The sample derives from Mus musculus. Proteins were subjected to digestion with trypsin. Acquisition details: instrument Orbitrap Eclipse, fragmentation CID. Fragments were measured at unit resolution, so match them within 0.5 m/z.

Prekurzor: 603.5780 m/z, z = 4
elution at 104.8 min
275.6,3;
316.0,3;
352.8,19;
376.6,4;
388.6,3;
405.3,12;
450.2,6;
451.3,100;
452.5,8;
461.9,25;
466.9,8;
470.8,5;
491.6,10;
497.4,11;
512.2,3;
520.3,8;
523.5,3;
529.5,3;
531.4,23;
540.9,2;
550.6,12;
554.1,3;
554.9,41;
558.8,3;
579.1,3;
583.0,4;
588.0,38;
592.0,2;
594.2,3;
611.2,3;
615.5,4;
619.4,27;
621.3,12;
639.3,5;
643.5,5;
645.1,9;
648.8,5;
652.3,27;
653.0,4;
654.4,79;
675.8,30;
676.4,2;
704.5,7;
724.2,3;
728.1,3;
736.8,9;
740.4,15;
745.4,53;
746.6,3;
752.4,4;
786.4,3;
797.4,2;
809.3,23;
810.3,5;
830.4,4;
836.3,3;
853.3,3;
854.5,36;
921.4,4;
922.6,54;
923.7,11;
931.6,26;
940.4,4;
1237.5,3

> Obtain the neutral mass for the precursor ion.
2410.283 Da, found by subtracting 1.00728 from the m/z and multiplying the difference by 4.

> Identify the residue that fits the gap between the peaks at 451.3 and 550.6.
Gap 99.3: valine (V), residue mass 99.1.

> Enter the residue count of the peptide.
Residues: 16.

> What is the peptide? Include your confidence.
{"(+304.21)-GFNEGLWEIENNPGVK(+304.21)": "99%"}

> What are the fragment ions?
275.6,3 ?;
316.0,3 ?;
352.8,19 y4 2+;
376.6,4 ?;
388.6,3 ?;
405.3,12 b5 2+;
450.2,6 ?;
451.3,100 y1;
452.5,8 y1 isotope;
461.9,25 b6 2+;
466.9,8 y6 2+;
470.8,5 ?;
491.6,10 ?;
497.4,11 ?;
512.2,3 ?;
520.3,8 ?;
523.5,3 ?;
529.5,3 ?;
531.4,23 y7 2+;
540.9,2 ?;
550.6,12 y2;
554.1,3 ?;
554.9,41 b7 2+;
558.8,3 ?;
579.1,3 ?;
583.0,4 ?;
588.0,38 y8 2+;
592.0,2 ?;
594.2,3 ?;
611.2,3 ?;
615.5,4 ?;
619.4,27 b8 2+;
621.3,12 ?;
639.3,5 ?;
643.5,5 ?;
645.1,9 ?;
648.8,5 ?;
652.3,27 y9 2+;
653.0,4 ?;
654.4,79 ?;
675.8,30 b9 2+;
676.4,2 ?;
704.5,7 y4;
724.2,3 ?;
728.1,3 ?;
736.8,9 y10-H2O 2+ or y10-NH3 2+;
740.4,15 b10 2+;
745.4,53 y10 2+;
746.6,3 ?;
752.4,4 b4;
786.4,3 ?;
797.4,2 ?;
809.3,23 b5;
810.3,5 b5 isotope;
830.4,4 ?;
836.3,3 ?;
853.3,3 ?;
854.5,36 b12 2+;
921.4,4 ?;
922.6,54 b6;
923.7,11 b6 isotope;
931.6,26 b14 2+;
940.4,4 ?;
1237.5,3 b8

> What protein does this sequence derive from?
Hepatoma-derived growth factor-related protein 3 (Hdgfl3, Q9JMG7), residues 80 to 95.